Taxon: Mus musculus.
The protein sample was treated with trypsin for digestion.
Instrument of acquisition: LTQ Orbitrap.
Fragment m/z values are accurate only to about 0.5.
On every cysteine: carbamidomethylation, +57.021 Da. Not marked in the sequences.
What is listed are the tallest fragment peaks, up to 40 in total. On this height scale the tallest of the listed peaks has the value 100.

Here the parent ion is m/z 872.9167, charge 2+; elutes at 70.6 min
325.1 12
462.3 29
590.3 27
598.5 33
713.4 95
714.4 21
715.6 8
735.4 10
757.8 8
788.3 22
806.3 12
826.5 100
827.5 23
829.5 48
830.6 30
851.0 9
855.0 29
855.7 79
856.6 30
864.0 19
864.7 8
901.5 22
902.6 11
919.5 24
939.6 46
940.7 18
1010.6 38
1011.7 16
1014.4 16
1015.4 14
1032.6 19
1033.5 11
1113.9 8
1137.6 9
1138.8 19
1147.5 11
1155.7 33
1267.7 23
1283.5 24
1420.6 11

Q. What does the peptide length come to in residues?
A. A total of 16 residues.

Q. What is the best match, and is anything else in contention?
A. GFGTDEQAIIDCLGSR(+6.02)
Estimated confidence: near certain

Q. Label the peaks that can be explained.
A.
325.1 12 y3
462.3 29 ?
590.3 27 b6-NH3
598.5 33 y5
713.4 95 y6
714.4 21 y6 iso1
715.6 8 ?
735.4 10 b7
757.8 8 ?
788.3 22 ?
806.3 12 b8
826.5 100 y7
827.5 23 y7 iso1
829.5 48 ?
830.6 30 ?
851.0 9 ?
855.0 29 ?
855.7 79 ?
856.6 30 ?
864.0 19 precursor-H2O^2
864.7 8 ?
901.5 22 b9-H2O
902.6 11 b9-H2O iso1
919.5 24 b9
939.6 46 y8
940.7 18 y8 iso1
1010.6 38 y9
1011.7 16 y9 iso1
1014.4 16 ?
1015.4 14 ?
1032.6 19 b10
1033.5 11 b10 iso1
1113.9 8 ?
1137.6 9 ?
1138.8 19 y10
1147.5 11 b11
1155.7 33 ?
1267.7 23 y11
1283.5 24 ?
1420.6 11 b13

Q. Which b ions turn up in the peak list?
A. b7, b8, b9, b10, b11 and b13.

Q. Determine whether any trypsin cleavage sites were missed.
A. No.